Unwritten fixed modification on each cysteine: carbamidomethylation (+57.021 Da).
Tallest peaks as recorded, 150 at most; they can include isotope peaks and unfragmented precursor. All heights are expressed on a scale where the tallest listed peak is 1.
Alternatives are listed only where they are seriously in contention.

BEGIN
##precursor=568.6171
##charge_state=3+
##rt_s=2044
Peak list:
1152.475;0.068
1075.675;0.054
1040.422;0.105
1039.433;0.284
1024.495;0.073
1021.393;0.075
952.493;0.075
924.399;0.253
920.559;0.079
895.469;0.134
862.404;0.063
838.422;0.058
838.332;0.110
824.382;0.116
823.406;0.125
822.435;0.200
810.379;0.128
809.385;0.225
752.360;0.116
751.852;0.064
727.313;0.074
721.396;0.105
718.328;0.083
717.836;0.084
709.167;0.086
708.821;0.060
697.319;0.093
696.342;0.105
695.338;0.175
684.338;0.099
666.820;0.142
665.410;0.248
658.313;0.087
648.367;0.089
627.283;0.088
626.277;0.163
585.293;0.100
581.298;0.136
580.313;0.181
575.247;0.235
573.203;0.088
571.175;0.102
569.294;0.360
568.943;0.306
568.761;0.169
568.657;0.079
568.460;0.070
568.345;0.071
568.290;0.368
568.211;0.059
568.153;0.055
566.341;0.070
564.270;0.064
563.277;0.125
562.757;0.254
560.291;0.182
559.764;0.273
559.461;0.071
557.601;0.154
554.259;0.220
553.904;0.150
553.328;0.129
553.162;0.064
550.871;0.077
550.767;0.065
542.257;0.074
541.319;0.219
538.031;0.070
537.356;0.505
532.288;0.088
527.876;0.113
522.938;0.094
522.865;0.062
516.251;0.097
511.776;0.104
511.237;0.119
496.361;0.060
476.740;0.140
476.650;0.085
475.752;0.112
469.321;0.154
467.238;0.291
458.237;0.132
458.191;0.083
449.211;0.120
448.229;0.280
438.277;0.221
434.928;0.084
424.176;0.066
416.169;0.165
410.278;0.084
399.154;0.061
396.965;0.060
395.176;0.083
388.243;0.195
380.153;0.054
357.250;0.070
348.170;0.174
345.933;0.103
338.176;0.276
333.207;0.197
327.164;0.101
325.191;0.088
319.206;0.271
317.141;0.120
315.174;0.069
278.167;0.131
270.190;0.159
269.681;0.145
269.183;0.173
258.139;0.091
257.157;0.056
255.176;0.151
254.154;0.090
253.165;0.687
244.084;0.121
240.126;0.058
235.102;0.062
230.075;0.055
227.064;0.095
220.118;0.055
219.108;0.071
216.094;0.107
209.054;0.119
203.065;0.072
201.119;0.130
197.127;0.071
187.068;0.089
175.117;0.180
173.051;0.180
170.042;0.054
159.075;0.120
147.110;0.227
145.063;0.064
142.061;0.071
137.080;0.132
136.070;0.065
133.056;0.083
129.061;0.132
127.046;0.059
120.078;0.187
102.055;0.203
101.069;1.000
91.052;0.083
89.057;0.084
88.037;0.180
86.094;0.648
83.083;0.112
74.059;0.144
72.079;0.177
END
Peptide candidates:
- IRPAVQDDGGDIEYR: confident, 99%
Modifications: none; Formula: C72H114N22O26; Explained intensity: 33%; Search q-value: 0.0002; Observed mass: 1702.829 Da; Order not shown by the fragments: I1-R2, P3-A4, I12-E13
Interpreted peaks: y1 (175.117) | y2 (338.176) | y4 (580.313) | y5 (695.338) | y5^2 (348.170) | y6 (752.360) | y7 (809.385) | y8 (924.399) | y9 (1039.433) | y13^2 (717.836) | b4 (438.277) | b5 (537.356) | b5^2 (269.183) | b6 (665.410) | b6^2 (333.207) | b8 (895.469) | b8^2 (448.229) | b9 (952.493) | b9^2 (476.740) | y3-18 (449.211) | y4-17 (563.277) | y10-18^2 (575.247) | y13-18^2 (708.821) | b2-17 (253.165) | b11-17^2 (554.259) | DGG internal (230.075) | VQDD internal (458.191) | PAVQDD internal (626.277) | immonium V (72.079) | immonium L/I (86.094) | immonium E (102.055) | PAVQDD internal iso1 (627.283) | y5 iso1 (696.342)

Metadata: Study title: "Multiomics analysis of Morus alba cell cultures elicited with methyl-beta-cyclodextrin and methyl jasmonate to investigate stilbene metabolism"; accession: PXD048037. Sample source (organism): Morus alba. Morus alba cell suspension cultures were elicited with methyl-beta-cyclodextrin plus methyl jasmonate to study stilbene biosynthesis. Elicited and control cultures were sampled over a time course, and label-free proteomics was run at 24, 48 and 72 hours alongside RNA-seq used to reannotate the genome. Sample details: material: suspension culture cells; extract: total protein, phenol extraction, tryptic digest; time: 72 h. Proteins were proteolysed with trypsin. The instrument was 6550 iFunnel Q-TOF LC/MS, and the fragmentation method was CID.